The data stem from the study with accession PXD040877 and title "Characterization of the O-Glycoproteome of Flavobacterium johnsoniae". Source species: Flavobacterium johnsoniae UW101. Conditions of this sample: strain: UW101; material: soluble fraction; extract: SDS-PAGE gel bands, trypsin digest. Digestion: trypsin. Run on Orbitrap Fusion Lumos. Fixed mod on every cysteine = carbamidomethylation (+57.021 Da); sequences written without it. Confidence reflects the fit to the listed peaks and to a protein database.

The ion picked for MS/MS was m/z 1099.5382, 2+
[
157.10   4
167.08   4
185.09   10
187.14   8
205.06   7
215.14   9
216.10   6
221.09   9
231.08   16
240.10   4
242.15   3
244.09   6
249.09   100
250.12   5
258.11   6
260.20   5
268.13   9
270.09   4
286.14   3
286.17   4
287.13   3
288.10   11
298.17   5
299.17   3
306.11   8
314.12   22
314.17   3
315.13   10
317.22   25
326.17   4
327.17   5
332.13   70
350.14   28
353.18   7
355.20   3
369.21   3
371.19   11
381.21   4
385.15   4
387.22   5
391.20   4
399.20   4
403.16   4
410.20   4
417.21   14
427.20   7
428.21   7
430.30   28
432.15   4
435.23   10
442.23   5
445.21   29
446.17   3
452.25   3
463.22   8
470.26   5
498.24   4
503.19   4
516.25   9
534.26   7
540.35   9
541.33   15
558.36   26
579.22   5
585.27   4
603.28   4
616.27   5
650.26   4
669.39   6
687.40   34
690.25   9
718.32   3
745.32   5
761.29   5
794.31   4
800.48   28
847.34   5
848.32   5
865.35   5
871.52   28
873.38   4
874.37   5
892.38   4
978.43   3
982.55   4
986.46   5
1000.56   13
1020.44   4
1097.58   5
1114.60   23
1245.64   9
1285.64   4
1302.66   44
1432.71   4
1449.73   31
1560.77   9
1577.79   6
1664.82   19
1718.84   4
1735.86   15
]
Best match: M(ox)TTIASQFGMNEALEQLGIK [0.99]
Molecular formula: C94H156N24O32S2; Calculated mass: 2197.0759 Da; Matched intensity: 76%; Bond coverage: 17 of 19; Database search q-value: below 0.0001; From protein: aldehyde dehydrogenase (NAD(+)) (Fjoh_1225, A5FKL2); Species: Flavobacterium johnsoniae; Order taken from the database: M1-T2, I19-K20
Fragment matches:
m/z 249.09: b2
m/z 332.13: b3-H2O
m/z 1302.66: y12
m/z 687.40: y6
m/z 1449.73: y13
m/z 445.21: b4-H2O
m/z 430.30: y4
m/z 800.48: y7
m/z 350.14: b3
m/z 871.52: y8
m/z 558.36: y5
m/z 317.22: y3
m/z 1114.60: y10
m/z 1664.82: y15
m/z 231.08: b2-H2O
m/z 541.33: y5-NH3
m/z 1735.86: y16
m/z 1000.56: y9
m/z 371.19: int. LEQ
m/z 435.23: a4
m/z 315.13: int. NEA
m/z 185.09: b2-CH4SO
m/z 221.09: a2
m/z 516.25: b5-H2O
m/z 1245.64: y11
m/z 1560.77: y14-NH3
m/z 215.14: int. TI
m/z 187.14: int. TI-CO
m/z 463.22: b4
m/z 353.18: int. LEQ-H2O
m/z 428.21: int. NEAL
m/z 534.26: b5
m/z 216.10: int. SQ
m/z 1577.79: y14
m/z 258.11: int. EQ
m/z 669.39: y6-H2O
m/z 244.09: int. NE
m/z 1097.58: y10-NH3
m/z 260.20: y2
m/z 387.22: int. TTIA
m/z 442.23: int. ALEQ
m/z 470.26: b5-CH4SO
m/z 1718.84: y16-NH3
m/z 240.10: int. EQ-H2O
m/z 286.17: int. TIA
m/z 982.55: y9-H2O
m/z 603.28: b6-H2O
m/z 1285.64: y12-NH3
m/z 1432.71: y13-NH3
m/z 432.15: int. GMNE
m/z 287.13: int. ASQ
m/z 242.15: int. QL
m/z 286.14: b3-CH4SO
m/z 446.17: int. MNEA
m/z 299.17: int. QLG
m/z 314.17: int. EAL